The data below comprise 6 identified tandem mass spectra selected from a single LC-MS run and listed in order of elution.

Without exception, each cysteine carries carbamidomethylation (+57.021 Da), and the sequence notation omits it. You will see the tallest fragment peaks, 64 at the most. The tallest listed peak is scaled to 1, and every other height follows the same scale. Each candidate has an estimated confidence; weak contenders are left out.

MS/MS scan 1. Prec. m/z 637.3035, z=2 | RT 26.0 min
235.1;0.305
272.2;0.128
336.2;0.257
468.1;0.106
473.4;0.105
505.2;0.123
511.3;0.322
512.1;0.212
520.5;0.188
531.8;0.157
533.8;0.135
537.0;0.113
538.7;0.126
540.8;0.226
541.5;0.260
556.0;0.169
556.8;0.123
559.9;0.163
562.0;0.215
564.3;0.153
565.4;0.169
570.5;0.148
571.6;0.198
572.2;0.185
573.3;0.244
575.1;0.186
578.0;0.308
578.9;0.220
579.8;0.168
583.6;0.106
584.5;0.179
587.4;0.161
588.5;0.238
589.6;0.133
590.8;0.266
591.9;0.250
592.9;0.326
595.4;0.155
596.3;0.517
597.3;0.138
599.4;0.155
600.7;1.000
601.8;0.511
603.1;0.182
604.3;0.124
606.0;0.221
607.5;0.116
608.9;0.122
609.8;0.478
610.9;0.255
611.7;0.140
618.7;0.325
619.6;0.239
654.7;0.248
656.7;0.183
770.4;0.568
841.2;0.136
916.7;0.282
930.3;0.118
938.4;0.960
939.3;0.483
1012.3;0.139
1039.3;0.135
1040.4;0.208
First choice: SM[+15.9949]TPAPAEASAPK
Chance of being right: 90%
Mass error: -7.5 ppm
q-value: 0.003
Fragment ions: y_5 (473.4), y_8 (770.4), y_10 (938.4), y_11^2 (520.5), b_2 (235.1), b_3 (336.2), y_10 isotope (939.3)

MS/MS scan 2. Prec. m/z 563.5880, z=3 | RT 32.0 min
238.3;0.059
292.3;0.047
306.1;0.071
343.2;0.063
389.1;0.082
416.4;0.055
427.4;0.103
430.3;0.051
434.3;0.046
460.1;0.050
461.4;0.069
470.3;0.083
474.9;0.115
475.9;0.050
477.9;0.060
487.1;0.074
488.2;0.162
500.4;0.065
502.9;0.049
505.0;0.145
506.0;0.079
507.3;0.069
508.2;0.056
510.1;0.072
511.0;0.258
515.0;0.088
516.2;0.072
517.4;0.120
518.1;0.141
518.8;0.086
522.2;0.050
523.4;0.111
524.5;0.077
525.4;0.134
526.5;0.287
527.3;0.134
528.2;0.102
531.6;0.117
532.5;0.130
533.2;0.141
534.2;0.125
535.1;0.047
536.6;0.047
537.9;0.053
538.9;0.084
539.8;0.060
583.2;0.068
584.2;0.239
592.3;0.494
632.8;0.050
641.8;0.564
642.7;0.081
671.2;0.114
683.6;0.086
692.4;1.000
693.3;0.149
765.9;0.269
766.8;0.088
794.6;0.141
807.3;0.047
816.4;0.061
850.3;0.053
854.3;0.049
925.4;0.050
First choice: TGFTVDQSPTNNHDR
Chance of being right: 99%
Mass error: -7.6 ppm
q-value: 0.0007
Fragment ions: y_10^2 (592.3), y_11^2 (641.8), y_12^2 (692.4), y_13^2 (765.9), y_14^2 (794.6), b_3 (306.1), b_10^2 (518.1), b_5-18 (488.2), y_7^2 or y_3 (427.4)

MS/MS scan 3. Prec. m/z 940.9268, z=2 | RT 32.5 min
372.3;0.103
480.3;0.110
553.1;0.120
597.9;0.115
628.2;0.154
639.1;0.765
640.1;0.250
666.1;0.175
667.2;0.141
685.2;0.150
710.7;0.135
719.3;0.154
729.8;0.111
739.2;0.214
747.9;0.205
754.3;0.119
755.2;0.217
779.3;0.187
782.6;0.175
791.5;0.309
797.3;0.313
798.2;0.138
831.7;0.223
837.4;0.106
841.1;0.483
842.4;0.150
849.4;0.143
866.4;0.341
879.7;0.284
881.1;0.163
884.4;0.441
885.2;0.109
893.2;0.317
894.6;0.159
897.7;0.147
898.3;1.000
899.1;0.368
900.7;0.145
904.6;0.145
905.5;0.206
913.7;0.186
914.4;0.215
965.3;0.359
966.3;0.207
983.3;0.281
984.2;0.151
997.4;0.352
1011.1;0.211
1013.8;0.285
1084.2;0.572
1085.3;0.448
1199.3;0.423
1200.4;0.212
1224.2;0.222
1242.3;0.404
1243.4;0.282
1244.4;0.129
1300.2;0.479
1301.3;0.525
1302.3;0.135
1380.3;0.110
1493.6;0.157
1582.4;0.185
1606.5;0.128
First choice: LSVSGHTDSVGSDSYNQK
Chance of being right: 99%
Mass error: -8.4 ppm
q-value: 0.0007
Fragment ions: y_5 (639.1), y_6 (754.3), y_7 (841.1), y_8 (898.3), y_9 (997.4), y_10 (1084.2), y_11 (1199.3), y_12 (1300.2), y_13^2 (719.3), y_14^2 (747.9), y_15^2 (791.5), b_8 (797.3), b_10 (983.3), b_13 (1242.3), b_16 (1606.5), y_8-17 (881.1), b_8-18 (779.3), b_10-18 (965.3), b_13-18 (1224.2), a_6 (553.1), b_9 or y_17^2 (884.4), y_5 isotope (640.1), b_8 isotope (798.2), y_8 isotope (899.1), b_10-18 isotope (966.3), b_10 isotope (984.2), y_10 isotope (1085.3), y_11 isotope (1200.4), b_13 isotope (1243.4)

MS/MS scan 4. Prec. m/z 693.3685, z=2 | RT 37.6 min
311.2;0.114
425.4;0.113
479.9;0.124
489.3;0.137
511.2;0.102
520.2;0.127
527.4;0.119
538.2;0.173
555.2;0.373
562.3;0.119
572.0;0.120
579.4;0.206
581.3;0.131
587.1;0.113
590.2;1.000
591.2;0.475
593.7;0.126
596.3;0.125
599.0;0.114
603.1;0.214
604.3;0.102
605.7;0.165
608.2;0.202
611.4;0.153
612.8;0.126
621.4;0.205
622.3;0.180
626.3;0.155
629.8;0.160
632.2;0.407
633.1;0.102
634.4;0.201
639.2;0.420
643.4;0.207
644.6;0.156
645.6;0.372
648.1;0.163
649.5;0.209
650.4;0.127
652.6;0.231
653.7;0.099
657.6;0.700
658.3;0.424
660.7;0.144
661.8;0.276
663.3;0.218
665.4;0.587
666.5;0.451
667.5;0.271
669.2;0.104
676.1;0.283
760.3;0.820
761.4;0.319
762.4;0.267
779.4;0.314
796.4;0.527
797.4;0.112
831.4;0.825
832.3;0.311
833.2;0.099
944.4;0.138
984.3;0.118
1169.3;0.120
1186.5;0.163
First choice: AQQNLAGISEVQK
Chance of being right: 99%
Mass error: -6.2 ppm
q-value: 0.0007
Fragment ions: y_5 (590.2), y_7 (760.3), y_8 (831.4), y_9 (944.4), y_11 (1186.5), y_12^2 (658.3), b_5 (555.2), b_6 (626.3), b_8 (796.4), b_5-17 (538.2), b_6-18 (608.2), y_5 isotope (591.2), y_7 isotope (761.4), b_8 isotope (797.4), y_8 isotope (832.3)

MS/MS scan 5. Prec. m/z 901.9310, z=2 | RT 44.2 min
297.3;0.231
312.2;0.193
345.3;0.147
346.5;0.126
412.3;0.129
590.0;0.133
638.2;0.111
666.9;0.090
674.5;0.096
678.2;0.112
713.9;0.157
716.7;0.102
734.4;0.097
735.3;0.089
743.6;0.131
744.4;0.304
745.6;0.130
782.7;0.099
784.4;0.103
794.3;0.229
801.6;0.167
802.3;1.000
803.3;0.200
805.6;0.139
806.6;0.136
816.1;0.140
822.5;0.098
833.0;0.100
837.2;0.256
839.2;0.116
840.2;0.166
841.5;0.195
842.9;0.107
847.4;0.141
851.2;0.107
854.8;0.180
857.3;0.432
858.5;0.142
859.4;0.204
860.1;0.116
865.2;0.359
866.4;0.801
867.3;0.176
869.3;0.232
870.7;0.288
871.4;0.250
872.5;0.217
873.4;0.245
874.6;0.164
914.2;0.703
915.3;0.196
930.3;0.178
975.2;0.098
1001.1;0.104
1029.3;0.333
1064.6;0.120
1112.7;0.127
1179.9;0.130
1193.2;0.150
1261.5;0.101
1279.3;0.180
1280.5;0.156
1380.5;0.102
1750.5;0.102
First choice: QAPQVSYDGPGTAADGLR
Chance of being right: 90%
Mass error: -6.7 ppm
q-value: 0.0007
Fragment ions: y_3 (345.3), y_9 (857.3), y_10 (914.2), y_11 (1029.3), y_13 (1279.3), y_16^2 (802.3), y_9-17 (840.2), y_13-18 (1261.5), y_9 isotope (858.5), y_10 isotope (915.3)

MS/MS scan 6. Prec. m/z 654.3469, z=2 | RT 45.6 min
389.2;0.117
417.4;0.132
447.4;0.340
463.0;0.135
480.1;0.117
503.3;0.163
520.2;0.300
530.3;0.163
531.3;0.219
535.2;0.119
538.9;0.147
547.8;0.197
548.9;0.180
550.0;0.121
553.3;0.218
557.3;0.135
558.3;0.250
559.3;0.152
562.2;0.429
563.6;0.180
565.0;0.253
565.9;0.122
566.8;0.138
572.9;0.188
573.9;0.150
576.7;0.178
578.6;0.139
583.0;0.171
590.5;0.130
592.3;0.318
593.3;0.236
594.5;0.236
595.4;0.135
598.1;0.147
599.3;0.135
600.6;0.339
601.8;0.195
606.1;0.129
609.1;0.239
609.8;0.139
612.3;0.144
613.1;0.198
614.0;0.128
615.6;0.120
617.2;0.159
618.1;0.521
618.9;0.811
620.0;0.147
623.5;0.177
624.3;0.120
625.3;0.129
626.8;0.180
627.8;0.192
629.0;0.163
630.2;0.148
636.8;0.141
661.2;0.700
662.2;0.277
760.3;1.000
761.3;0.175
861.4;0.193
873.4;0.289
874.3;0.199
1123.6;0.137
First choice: LASYLVVDNASR
Chance of being right: 99%
Mass error: -6.8 ppm
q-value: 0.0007
Fragment ions: y_4 (447.4), y_5 (562.2), y_6 (661.2), y_7 (760.3), y_8 (873.4), y_10 (1123.6), b_8 (861.4), b_5-18 (530.3), a_5 (520.2), y_6 isotope (662.2), y_7 isotope (761.3), y_8 isotope (874.3)

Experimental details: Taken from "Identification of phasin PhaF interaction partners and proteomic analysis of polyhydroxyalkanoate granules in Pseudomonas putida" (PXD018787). The sample was sourced from Pseudomonas putida KT2440. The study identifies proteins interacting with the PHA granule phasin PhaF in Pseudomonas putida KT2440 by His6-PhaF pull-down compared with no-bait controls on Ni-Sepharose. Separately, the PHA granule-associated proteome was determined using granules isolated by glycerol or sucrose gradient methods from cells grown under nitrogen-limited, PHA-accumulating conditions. Sample conditions: strain: KT2440; material: PHA granules; medium: M63 nitrogen-limited minimal medium with 15 mM sodium octanoate; time: 24 hours; extract: glycerol gradient granule isolation. Digestion enzyme: trypsin. The fragmentation method was CID, and the measurements were made on LTQ Orbitrap Velos. Low-resolution MS/MS; allow 0.5 m/z on fragment masses.